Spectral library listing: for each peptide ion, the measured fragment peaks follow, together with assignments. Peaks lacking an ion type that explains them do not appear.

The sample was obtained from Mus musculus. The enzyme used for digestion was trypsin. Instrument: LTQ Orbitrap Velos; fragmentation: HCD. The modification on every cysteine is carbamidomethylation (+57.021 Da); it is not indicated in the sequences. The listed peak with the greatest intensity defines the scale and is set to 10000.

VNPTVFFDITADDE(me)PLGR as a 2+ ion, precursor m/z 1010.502
(171.113 1444) internal LG
(175.119 2136) y1
(181.097 5786) internal PT-H2O
(183.150 2151) internal PL-CO
(197.092 892) b2-NH3
(199.108 2515) internal PT
(201.124 978) internal TV
(211.145 2185) internal PL
(214.119 3555) b2
(268.166 872) internal PLG
(295.143 1609) internal FF
(394.210 3701) b4-H2O
(410.171 1177) internal FFD
(442.283 3040) y4
(567.322 895) y5-H2O
(585.335 10000) y5
(700.363 3877) y6
(815.402 1417) y7
(886.422 1768) y8
(987.477 3987) y9
(1100.562 3650) y10
(1215.598 2949) y11
(1362.659 3411) y12
(1509.724 5254) y13
(1608.772 932) y14
Confidence: 90%